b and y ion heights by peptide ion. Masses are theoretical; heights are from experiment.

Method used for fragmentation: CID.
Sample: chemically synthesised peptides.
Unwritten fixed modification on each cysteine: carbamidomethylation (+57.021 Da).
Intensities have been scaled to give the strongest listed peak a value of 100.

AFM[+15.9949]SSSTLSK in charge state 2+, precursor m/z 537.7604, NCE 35
m/z 219.113 (18) b2, m/z 234.145 (13) y2, m/z 268.158 (1) y5^2+, m/z 347.229 (11) y3, m/z 355.190 (1) y7^2+,
m/z 366.148 (22) b3, m/z 428.708 (77) y8^2+, m/z 448.277 (13) y4, m/z 453.180 (8) b4, m/z 502.242 (26) y9^2+,
m/z 622.341 (23) y6, m/z 627.244 (2) b6, m/z 709.373 (100) y7, m/z 728.292 (3) b7, m/z 841.376 (9) b8,
m/z 856.408 (96) y8, m/z 928.408 (5) b9, m/z 1003.477 (1) y9

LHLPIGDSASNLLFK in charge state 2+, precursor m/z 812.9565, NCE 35
m/z 251.150 (13) b2, m/z 294.181 (1) y2, m/z 364.234 (40) b3, m/z 407.265 (1) y3, m/z 417.229 (1) b8^2+,
m/z 440.250 (1) y8^2+, m/z 461.287 (1) b4, m/z 496.264 (1) b10^2+, m/z 520.349 (1) y4, m/z 526.275 (1) y10^2+,
m/z 553.285 (1) b11^2+, m/z 574.371 (2) b5, m/z 582.817 (1) y11^2+, m/z 631.343 (10) y12^2+, m/z 631.393 (10) b6,
m/z 634.392 (1) y5, m/z 666.370 (1) b13^2+, m/z 687.885 (26) y13^2+, m/z 721.424 (3) y6, m/z 739.904 (1) b14^2+,
m/z 746.420 (5) b7, m/z 756.414 (6) y14^2+, m/z 792.461 (2) y7, m/z 833.452 (1) b8, m/z 879.493 (8) y8,
m/z 904.489 (1) b9, m/z 991.521 (1) b10, m/z 994.520 (6) y9, m/z 1051.542 (9) y10, m/z 1105.564 (1) b11,
m/z 1164.626 (2) y11, m/z 1218.648 (3) b12, m/z 1261.679 (100) y12, m/z 1331.732 (4) b13, m/z 1374.763 (19) y13,
m/z 1478.800 (2) b14, m/z 1511.822 (1) y14

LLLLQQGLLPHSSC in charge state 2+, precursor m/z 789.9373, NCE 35
m/z 227.175 (1) b2, m/z 266.081 (1) y2, m/z 340.259 (5) b3, m/z 353.113 (1) y3, m/z 435.711 (1) y8^2+,
m/z 453.344 (5) b4, m/z 490.171 (6) y4, m/z 563.769 (2) y10^2+, m/z 581.402 (7) b5, m/z 587.224 (100) y5,
m/z 613.885 (1) b11^2+, m/z 620.311 (4) y11^2+, m/z 657.401 (2) b12^2+, m/z 676.853 (14) y12^2+, m/z 700.308 (61) y6,
m/z 709.461 (13) b6, m/z 733.395 (3) y13^2+, m/z 766.482 (8) b7, m/z 813.392 (5) y7, m/z 870.414 (23) y8,
m/z 879.566 (42) b8, m/z 992.650 (71) b9, m/z 998.472 (13) y9, m/z 1089.703 (1) b10, m/z 1126.531 (21) y10,
m/z 1226.762 (2) b11, m/z 1239.615 (8) y11, m/z 1313.794 (1) b12, m/z 1352.699 (3) y12, m/z 1400.826 (3) b13,
m/z 1465.783 (1) y13

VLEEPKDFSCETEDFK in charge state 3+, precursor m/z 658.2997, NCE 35
m/z 205.108 (1) y3^2+, m/z 213.160 (6) b2, m/z 294.181 (5) y2, m/z 320.153 (1) y5^2+, m/z 342.202 (2) b3,
m/z 384.674 (1) y6^2+, m/z 409.208 (1) y3, m/z 464.689 (4) y7^2+, m/z 471.245 (5) b4, m/z 479.748 (1) b8^2+,
m/z 508.205 (2) y8^2+, m/z 523.264 (1) b9^2+, m/z 538.251 (2) y4, m/z 568.298 (1) b5, m/z 581.740 (1) y9^2+,
m/z 603.279 (1) b10^2+, m/z 639.253 (7) y10^2+, m/z 639.298 (7) y5, m/z 696.393 (1) b6, m/z 703.301 (1) y11^2+,
m/z 718.324 (2) b12^2+, m/z 751.827 (21) y12^2+, m/z 768.341 (6) y6, m/z 782.845 (1) b13^2+, m/z 811.420 (1) b7,
m/z 816.348 (11) y13^2+, m/z 840.359 (5) b14^2+, m/z 880.870 (100) y14^2+, m/z 913.893 (2) b15^2+, m/z 928.372 (4) y7,
m/z 937.412 (7) y15^2+, m/z 958.488 (2) b8, m/z 1015.404 (1) y8, m/z 1045.520 (2) b9, m/z 1162.472 (1) y9,
m/z 1205.551 (1) b10, m/z 1277.499 (1) y10, m/z 1334.593 (1) b11